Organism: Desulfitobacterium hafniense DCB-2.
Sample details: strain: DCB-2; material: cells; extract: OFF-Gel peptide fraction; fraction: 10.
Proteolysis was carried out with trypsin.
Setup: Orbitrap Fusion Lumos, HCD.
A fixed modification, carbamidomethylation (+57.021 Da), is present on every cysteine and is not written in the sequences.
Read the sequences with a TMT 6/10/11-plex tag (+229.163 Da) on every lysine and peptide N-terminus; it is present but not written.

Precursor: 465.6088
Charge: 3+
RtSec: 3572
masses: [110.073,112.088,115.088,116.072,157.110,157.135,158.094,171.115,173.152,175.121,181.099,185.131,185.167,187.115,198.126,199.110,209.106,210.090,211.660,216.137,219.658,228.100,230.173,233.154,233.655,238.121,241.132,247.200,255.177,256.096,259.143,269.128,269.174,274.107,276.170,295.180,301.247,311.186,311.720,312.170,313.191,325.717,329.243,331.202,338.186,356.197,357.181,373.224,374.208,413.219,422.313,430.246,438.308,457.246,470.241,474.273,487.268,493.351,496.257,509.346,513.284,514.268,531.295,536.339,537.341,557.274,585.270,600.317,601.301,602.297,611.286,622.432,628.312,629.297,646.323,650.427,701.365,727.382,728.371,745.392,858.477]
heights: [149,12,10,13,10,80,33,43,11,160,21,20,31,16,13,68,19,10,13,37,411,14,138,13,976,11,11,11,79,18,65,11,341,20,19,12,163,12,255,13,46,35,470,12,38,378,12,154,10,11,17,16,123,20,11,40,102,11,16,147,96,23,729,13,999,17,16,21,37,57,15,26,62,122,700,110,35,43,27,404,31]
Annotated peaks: {"y1 +R": 175.12, "y2 +T": 276.17, "y3 +P": 373.22, "y3++": 187.12, "y4 +T": 474.27, "y5 +G": 531.30, "y6 +N[Deamidated]": 646.32, "y7 +V": 745.39, "y8 +I": 858.48, "b1 +V": 329.24, "b2++ +H": 233.66, "b3 +A": 537.34, "b3++": 269.17, "b4 +I": 650.43, "b4++": 325.72, "y1-H2O": 157.11, "y1-NH3": 158.09, "y2-NH3": 259.14, "y3-NH3": 356.20, "y4-NH3": 457.25, "y5-H2O": 513.28, "y5-NH3": 514.27, "y6-H2O": 628.31, "y6-NH3": 629.30, "y7-H2O": 727.38, "y7-NH3": 728.37, "a1": 301.25, "a2": 438.31, "a3": 509.35, "a4": 622.43, "internal AI-CO": 157.14, "internal TP-CO": 171.12, "internal TP-H2O": 181.10, "internal AI": 185.13, "internal TP": 199.11, "internal HA": 209.11, "internal N[Deamidated]GT-H2O": 256.10, "internal N[Deamidated]GT": 274.11, "internal GTPT": 357.18, "imm(H)": 110.07, "imm(R-NH3)": 112.09, "cleaved tag": 230.17}
Putative IDs:
- VHAIVN[Deamidated]GTPTR (99%)
Modified residues: deamidation on N6
Chemical formula: C58[13C]4H104N17[15N]O18
Monoisotopic mass: 1393.7881 Da
Mass error: +11.8 ppm
Bond coverage: 10 of 10
Order taken from the database: none